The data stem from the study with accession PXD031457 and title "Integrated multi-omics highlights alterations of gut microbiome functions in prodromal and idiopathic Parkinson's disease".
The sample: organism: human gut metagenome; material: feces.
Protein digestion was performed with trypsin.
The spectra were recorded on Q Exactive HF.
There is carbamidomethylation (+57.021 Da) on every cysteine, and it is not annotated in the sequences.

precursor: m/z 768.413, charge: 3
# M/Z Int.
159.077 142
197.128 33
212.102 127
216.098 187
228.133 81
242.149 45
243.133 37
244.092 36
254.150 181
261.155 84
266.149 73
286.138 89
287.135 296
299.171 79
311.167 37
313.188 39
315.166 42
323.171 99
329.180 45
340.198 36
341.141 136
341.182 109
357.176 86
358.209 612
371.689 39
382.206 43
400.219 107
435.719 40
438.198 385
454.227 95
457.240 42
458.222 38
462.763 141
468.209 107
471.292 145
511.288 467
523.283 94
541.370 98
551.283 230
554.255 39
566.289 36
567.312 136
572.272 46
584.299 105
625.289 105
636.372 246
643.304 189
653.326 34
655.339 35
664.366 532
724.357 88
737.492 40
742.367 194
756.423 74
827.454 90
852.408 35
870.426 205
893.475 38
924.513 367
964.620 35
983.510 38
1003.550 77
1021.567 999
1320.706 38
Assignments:
b2	159.077
internal-PN	212.102
internal-VQ	228.133
internal-QL	242.149
internal-GDA	244.092
y2	261.155
internal-PPA	266.149
internal-LGD	286.138
b3	287.135
internal-QLG	299.171
internal-AQL	313.188
internal-PPAG	323.171
y3-H2O	340.198
y3-NH3	341.182
internal-LGDA	357.176
y3	358.209
b4-H2O	382.206
b4	400.219
internal-PPAGD	438.198
internal-PAGDI	454.227
b5	457.240
y9(2+)	462.763
y4	471.292
y10(2+)	511.288
internal-PPAGDI	551.283
b6-H2O	554.255
internal-PAGDIL	567.312
b6	572.272
b7-H2O	625.289
b7	643.304
b8-H2O	724.357
b8	742.367
y7	756.423
y8	827.454
b9	870.426
y9	924.513
b10	983.510
y10-H2O	1003.550
y10	1021.567
y13	1320.706
Candidates: {"SAQLGDAVQLAS(fo)LPPAGDILPNK": "85%"}
Modified residues: formylation on S12
Matched intensity: 74%
Neutral mass: 2302.217 Da